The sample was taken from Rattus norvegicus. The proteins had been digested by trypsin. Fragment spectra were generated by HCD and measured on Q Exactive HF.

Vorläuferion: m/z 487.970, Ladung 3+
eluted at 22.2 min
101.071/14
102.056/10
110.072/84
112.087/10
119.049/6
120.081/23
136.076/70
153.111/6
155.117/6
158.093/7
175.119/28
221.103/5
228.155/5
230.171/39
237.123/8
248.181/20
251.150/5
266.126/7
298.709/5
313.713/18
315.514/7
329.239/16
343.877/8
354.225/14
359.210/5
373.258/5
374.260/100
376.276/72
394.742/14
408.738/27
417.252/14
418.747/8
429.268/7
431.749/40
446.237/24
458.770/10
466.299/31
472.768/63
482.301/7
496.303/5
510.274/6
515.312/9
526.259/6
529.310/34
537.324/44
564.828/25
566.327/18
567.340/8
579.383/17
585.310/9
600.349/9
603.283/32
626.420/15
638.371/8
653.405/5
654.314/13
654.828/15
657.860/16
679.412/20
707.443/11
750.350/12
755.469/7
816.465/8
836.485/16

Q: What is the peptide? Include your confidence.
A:
1. (tmt)-VHLQEHLK(tmt) | secure

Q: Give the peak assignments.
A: 101.071 (immonium Q) | 102.056 (immonium E) | 110.072 (immonium H) | 230.171 (cleaved tag) | 313.713 (y3++) | 329.239 (b1+) | 354.225 (b4++) | 376.276 (y1+) | 418.747 (b5++) | 466.299 (b2+) | 567.340 (y7++) | 579.383 (b3+) | 626.420 (y3+) | 707.443 (b4+) | 755.469 (y4+) | 836.485 (b5+)